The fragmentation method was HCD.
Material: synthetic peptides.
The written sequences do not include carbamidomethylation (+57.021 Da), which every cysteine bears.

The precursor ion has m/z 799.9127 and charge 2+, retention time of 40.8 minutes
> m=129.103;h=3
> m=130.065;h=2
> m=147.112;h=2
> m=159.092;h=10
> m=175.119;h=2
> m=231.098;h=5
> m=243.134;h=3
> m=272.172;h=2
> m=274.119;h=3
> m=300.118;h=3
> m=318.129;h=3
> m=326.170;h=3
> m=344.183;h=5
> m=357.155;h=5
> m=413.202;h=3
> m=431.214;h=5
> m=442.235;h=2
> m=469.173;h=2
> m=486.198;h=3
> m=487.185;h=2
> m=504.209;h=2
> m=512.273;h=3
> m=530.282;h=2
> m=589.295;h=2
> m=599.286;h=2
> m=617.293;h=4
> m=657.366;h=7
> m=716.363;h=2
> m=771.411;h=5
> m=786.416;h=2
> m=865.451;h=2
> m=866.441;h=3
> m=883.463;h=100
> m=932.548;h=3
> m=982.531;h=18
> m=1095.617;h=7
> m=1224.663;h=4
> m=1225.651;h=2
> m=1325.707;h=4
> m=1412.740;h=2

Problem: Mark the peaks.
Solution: [(175.119, "y_1"), (272.172, "y_2"), (657.366, "y_6"), (786.416, "y_7"), (883.463, "y_8"), (442.235, "y_8^2+"), (982.531, "y_9"), (1095.617, "y_10"), (1224.663, "y_11"), (1325.707, "y_12"), (1412.740, "y_13"), (274.119, "b_2"), (504.209, "b_4"), (617.293, "b_5"), (716.363, "b_6"), (865.451, "y_8-18"), (866.441, "y_8-17"), (357.155, "b_3-18"), (486.198, "b_4-18"), (599.286, "b_5-18"), (589.295, "a_5"), (231.098, "int. TE"), (243.134, "int. EL"), (300.118, "int. STE-18"), (318.129, "int. STE"), (326.170, "int. VPE"), (344.183, "int. TEL"), (431.214, "int. STEL"), (159.092, "W immonium")]

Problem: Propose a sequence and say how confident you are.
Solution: WSTELVPEGLQSPR - firm

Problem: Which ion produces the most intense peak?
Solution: The annotation at m/z 883.463 is y_8, which stands for the last 8 residues (PEGLQSPR), charge 1+.